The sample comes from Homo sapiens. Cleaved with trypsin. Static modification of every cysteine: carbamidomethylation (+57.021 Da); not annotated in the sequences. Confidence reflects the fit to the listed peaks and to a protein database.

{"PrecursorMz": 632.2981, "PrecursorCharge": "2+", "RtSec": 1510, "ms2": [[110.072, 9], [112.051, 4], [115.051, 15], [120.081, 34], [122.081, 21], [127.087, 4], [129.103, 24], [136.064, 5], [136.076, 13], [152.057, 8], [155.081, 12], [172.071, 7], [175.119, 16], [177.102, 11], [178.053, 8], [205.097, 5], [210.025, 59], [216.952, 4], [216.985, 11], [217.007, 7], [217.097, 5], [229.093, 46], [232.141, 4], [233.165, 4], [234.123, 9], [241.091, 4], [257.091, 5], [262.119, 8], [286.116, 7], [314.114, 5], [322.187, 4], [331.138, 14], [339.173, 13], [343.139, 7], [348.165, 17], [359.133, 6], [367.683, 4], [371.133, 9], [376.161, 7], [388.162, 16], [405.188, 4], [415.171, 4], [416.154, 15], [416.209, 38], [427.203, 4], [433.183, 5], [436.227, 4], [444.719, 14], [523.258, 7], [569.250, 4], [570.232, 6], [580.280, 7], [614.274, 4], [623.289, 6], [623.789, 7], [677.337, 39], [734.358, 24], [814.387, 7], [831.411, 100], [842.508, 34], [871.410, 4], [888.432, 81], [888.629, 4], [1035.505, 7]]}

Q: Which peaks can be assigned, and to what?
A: 175.119 -> y1 +R; 322.187 -> y2 +F; 436.227 -> y3 +N; 523.258 -> y4 +S; 580.280 -> y5 +G; 677.337 -> y6 +P; 339.173 -> y6++; 734.358 -> y7 +G; 367.683 -> y7++; 831.411 -> y8 +P; 416.209 -> y8++; 888.432 -> y9 +G; 444.719 -> y9++; 1035.505 -> y10 +F; 115.051 -> b2 +GG; 229.093 -> b3 +N; 376.161 -> b4 +F; 433.183 -> b5 +G; 814.387 -> y8-NH3; 871.410 -> y9-NH3; 359.133 -> b4-NH3; 415.171 -> b5-H2O; 416.154 -> b5-NH3; 569.250 -> b7-H2O; 570.232 -> b7-NH3; 348.165 -> a4; 405.188 -> a5; 623.289 -> precursor-H2O++; 623.789 -> precursor-NH3++; 127.087 -> int(GP-CO); 155.081 -> int(GP); 172.071 -> int(GN); 177.102 -> int(FG-CO); 205.097 -> int(FG); 234.123 -> int(NF-CO); 262.119 -> int(NF); 120.081 -> F immonium

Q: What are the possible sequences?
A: GGNFGPGPGSNFR
Match probability: 99%

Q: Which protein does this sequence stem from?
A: Heterogeneous nuclear ribonucleoproteins A2/B1 (HNRNPA2B1, P22626), residues 216 to 228.

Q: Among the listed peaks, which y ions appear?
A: y1, y2, y3, y4, y5, y6, y7, y8, y9 and y10.

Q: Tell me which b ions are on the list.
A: b2, b3, b4 and b5.

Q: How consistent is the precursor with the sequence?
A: The calculated value is m/z 632.2969, and the resulting error is +1.9 ppm.